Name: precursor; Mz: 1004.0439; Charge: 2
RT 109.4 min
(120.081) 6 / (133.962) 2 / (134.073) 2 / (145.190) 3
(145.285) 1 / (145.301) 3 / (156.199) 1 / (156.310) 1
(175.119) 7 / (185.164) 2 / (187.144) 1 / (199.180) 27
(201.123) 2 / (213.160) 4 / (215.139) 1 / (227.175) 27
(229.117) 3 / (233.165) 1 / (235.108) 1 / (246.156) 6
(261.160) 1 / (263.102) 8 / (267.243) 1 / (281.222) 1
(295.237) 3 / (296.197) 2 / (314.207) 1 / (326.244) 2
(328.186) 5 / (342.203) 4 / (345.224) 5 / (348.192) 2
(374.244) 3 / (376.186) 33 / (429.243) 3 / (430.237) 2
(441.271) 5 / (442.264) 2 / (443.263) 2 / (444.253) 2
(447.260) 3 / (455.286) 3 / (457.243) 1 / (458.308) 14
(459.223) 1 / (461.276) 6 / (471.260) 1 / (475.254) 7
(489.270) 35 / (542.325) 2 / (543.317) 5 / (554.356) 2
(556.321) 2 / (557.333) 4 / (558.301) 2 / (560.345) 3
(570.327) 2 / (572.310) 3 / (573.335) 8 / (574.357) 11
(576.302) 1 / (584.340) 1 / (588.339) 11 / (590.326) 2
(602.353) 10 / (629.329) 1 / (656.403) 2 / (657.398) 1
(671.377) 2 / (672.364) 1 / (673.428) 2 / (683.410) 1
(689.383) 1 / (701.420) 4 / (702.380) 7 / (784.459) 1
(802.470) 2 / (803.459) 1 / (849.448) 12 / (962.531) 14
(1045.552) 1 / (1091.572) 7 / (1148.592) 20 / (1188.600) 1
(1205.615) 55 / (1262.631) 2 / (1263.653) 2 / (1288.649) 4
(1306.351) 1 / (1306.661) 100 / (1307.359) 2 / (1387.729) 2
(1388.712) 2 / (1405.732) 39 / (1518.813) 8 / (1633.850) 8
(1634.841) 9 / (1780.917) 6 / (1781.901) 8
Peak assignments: 120.08 (Imm-F); 175.12 (y1); 185.16 (int LV-CO); 199.18 (a2); 201.12 (int VT); 213.16 (int LV); 227.18 (b2); 229.12 (int DL); 233.17 (int IF-CO); 235.11 (int FD-CO); 246.16 (y2); 261.16 (int IF); 263.10 (int FD); 296.20 (int LVT-H2O); 314.21 (int LVT); 328.19 (int DLV); 345.22 (y3); 374.24 (b3); 376.19 (int IFD); 458.31 (y4); 461.28 (a4); 471.26 (b4-H2O); 475.25 (int FDLV); 489.27 (b4); 573.34 (y5); 574.36 (a5); 584.34 (b5-H2O); 602.35 (b5); 673.43 (a6); 683.41 (b6-H2O); 701.42 (b6); 702.38 (y6); 784.46 (b7-H2O); 802.47 (b7); 849.45 (y7); 962.53 (y8); 1045.55 (b10); 1091.57 (y9); 1148.59 (y10); 1205.62 (y11); 1288.65 (y12-H2O); 1306.66 (y12); 1387.73 (y13-H2O); 1388.71 (y13-NH3); 1405.73 (y13); 1518.81 (y14); 1633.85 (y15); 1634.84 (y15+i); 1780.92 (y16)
Candidates, best first:
- LIFDLVTGGELFEDIVAR (confidence 0.99)
Matched intensity: 82%
Bond coverage: 16 of 17
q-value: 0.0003
Precursor neutral mass: 2006.073 Da
Order not fixed by the main ion series: none

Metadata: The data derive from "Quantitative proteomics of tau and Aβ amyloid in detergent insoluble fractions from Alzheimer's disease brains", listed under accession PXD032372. Taxonomy: Homo sapiens. Conditions of this sample: material: frontal cortex; clinical group: Alzheimer's disease. Peptides were produced with trypsin as the protease. Instrument = Orbitrap Eclipse; fragmentation = HCD.